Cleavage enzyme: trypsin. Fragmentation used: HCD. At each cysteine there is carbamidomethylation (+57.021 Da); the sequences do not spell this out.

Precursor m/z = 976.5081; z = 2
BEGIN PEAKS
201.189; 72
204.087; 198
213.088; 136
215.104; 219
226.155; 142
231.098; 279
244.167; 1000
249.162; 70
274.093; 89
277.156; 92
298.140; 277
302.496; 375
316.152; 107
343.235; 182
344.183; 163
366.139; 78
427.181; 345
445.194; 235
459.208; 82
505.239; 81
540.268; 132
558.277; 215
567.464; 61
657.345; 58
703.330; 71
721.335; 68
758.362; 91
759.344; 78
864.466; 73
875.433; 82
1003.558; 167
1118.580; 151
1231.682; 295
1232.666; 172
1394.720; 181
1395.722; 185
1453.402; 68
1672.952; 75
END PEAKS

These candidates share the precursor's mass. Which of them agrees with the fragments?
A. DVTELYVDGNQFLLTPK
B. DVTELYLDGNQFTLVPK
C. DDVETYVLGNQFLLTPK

Option B.

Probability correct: 99%
Marked peaks: 213.09 internal-TE-H2O, 215.10 b2+, 226.16 y2-H2O+, 231.10 internal-TE, 244.17 y2+, 249.16 internal-LY-CO, 277.16 internal-LY, 298.14 b3-H2O+, 316.15 b3+, 343.24 y3+, 344.18 internal-TEL, 427.18 b4-H2O+, 445.19 b4+, 540.27 b5-H2O+, 558.28 b5+, 703.33 b6-H2O+, 721.34 b6+, 1003.56 y9+, 1118.58 y10+, 1231.68 y11+, 1394.72 y12+, 1395.72 y12+ iso1